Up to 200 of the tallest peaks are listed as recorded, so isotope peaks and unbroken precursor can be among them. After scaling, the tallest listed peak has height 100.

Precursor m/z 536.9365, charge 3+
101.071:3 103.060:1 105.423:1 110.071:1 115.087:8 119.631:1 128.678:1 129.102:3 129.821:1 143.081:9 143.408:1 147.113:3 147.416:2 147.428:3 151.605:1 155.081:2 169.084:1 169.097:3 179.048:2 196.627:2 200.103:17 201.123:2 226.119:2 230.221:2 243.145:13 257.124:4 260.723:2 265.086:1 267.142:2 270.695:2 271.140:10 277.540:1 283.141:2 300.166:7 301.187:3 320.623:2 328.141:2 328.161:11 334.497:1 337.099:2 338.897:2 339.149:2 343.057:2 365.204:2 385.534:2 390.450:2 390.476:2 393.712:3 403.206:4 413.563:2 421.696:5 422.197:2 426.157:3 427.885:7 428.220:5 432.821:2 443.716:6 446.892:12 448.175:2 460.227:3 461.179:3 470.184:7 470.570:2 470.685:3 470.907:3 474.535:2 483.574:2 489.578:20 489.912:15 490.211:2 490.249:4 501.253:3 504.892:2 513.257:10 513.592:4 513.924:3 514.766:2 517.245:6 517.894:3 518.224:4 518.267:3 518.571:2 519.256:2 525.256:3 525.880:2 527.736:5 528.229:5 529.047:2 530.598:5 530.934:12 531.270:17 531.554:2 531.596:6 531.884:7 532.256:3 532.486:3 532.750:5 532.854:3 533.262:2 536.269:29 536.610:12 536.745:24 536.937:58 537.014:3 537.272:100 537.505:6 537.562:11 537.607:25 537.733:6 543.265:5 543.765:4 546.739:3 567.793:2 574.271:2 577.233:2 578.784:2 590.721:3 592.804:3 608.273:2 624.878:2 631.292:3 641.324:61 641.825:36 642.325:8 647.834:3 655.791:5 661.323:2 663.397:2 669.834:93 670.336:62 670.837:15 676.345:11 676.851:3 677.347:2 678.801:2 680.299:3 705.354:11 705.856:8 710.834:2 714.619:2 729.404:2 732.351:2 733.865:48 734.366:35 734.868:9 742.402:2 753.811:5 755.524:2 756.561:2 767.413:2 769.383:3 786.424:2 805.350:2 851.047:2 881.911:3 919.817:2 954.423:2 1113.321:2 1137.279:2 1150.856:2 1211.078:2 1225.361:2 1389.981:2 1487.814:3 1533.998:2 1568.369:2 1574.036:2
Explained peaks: 403.206: y5, 460.227: y6, 517.245: y7, 574.271: y8, 631.292: y9, 421.696: y12++, 543.265: y14++, 592.804: y15++, 641.324: y16++, 669.834: y17++, 705.354: y18++, 470.570: y18+++, 733.865: y19++, 489.578: y19+++, 769.383: y20++, 513.257: y20+++, 143.081: b2, 200.103: b3, 271.140: b4, 328.161: b5, 767.413: b9, 518.267: b13++, 661.323: y17-NH3++, 115.087: a2, 243.145: a4, 300.166: a5, 530.934: precursor-H2O+++, 536.937: precursor+++, 155.081: internal GP, 226.119: internal AGP, 257.124: internal AGAG, 283.141: internal GAGP, 422.197: y12++ isotope, 470.907: y18+++ isotope, 489.912: y19+++ isotope, 490.249: y19+++ 2nd isotope, 513.592: y20+++ isotope, 513.924: y20+++ 2nd isotope, 531.270: precursor-H2O+++ isotope, 537.272: precursor+++ isotope, 537.607: precursor+++ 2nd isotope, 543.765: y14++ isotope, 641.825: y16++ isotope, 642.325: y16++ 2nd isotope, 670.336: y17++ isotope, 670.837: y17++ 2nd isotope, 705.856: y18++ isotope, 734.366: y19++ isotope, 734.868: y19++ 2nd isotope
Proposed sequence: AAGAGPVRSPGGGGGGGGGGR
Estimated probability: 0.99
Close rivals: n/a
Molecular formula: C63H105N27O23
Calculated mass: 1607.7877 Da
Matched intensity: 67%
Backbone bonds with an ion: 13 of 20

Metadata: Conditions of this sample: run type: standard. Frag. method: HCD. Origin: chemical peptide synthesis.